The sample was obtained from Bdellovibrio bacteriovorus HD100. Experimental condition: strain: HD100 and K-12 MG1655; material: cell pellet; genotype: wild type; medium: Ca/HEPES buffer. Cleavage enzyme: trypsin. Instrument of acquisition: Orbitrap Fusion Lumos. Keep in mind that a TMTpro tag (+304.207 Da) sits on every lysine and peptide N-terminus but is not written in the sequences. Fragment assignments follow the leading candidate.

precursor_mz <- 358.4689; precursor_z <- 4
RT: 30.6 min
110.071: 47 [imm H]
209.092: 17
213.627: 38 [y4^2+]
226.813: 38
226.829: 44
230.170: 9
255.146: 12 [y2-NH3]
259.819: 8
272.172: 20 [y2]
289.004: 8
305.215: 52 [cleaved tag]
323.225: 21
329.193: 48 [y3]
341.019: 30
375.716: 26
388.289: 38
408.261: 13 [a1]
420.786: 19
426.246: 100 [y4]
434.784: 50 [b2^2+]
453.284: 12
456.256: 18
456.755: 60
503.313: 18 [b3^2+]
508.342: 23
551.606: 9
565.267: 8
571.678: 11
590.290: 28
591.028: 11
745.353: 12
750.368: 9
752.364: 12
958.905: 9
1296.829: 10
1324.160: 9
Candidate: MKHPGPR (98%)
Calculated monoisotopic mass: 1429.8473 Da
Mass error: -0.6 ppm
Explained intensity: 44%
Bond coverage: 4 of 6
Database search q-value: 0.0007
From protein: Uncharacterized protein (Bd0738, Q6MPV2)
Location: 43-49
Stretches of unproven order: M1-K2, P6-R7